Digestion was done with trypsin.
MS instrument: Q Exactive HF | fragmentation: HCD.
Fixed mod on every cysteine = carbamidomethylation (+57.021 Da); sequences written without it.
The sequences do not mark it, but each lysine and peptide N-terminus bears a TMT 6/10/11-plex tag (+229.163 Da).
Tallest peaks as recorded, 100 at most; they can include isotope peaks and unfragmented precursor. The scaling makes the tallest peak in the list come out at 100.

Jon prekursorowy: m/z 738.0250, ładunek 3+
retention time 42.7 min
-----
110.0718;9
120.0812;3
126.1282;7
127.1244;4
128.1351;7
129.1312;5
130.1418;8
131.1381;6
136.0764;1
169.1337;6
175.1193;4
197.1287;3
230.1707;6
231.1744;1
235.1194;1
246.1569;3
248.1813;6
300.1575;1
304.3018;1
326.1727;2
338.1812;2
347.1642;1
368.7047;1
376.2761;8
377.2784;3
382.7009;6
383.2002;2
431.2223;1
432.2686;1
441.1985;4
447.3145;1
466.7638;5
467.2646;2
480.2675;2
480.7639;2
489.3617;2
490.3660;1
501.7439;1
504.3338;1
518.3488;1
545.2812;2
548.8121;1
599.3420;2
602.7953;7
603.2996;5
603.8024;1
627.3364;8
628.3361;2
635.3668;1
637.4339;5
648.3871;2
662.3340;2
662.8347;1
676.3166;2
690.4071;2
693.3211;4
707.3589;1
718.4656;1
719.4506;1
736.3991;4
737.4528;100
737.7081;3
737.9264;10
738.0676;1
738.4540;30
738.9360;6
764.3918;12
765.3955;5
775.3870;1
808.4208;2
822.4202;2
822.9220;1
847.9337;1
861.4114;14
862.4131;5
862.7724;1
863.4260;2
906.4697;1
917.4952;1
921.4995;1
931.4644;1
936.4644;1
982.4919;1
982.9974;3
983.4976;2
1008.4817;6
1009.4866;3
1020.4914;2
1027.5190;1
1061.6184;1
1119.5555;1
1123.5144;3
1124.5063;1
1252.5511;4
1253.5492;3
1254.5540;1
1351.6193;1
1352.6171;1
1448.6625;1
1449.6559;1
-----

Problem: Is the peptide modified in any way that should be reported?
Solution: None.

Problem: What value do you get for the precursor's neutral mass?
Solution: Computed: 2211.053 Da. Method: (m/z − 1.00728) × 3.

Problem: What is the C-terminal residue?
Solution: R, that is, arginine.

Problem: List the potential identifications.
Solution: YSFHPVEDFPAPEEYR
Conf.: 0.99
Runners-up: nothing close

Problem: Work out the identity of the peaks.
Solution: 861.4114 is y7; 764.3918 is b4; 110.0718 is imm(H); 130.1418 is reporter; 627.3364 is b3; 128.1351 is reporter; 602.7953 is b8(2+); 126.1282 is reporter; 230.1707 is whole tag; 131.1381 is reporter; 169.1337 is PV-28 internal; 1008.4817 is y8; 382.7009 is b4(2+); 129.1312 is reporter; 862.4131 is y7 iso1; 603.2996 is b8(2+) iso1; 765.3955 is b4 iso1; 127.1244 is reporter; 441.1985 is PVED internal; 1252.5511 is y10; 175.1193 is y1; 693.3211 is y5; 736.3991 is a4; 120.0812 is imm(F); 197.1287 is PV internal; 1123.5144 is y9; 1009.4866 is y8 iso1; 1253.5492 is y10 iso1; 326.1727 is PVE internal; 338.1812 is y2; 545.2812 is b7(2+); 628.3361 is b3 iso1; 383.2002 is b4(2+) iso1; 676.3166 is y11(2+); 480.7639 is b6(2+); 599.3420 is a3; 480.2675 is b2; 431.2223 is b5(2+); 235.1194 is HP internal; 1351.6193 is y11; 1254.5540 is y10 iso2; 1448.6625 is y12; 1449.6559 is y12 iso1; 231.1744 is whole tag iso1; 1352.6171 is y11 iso1; 603.8024 is b8(2+) iso2; 136.0764 is imm(Y); 347.1642 is y5(2+)

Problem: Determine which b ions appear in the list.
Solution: b2, b3, b4, b5, b6, b7 and b8.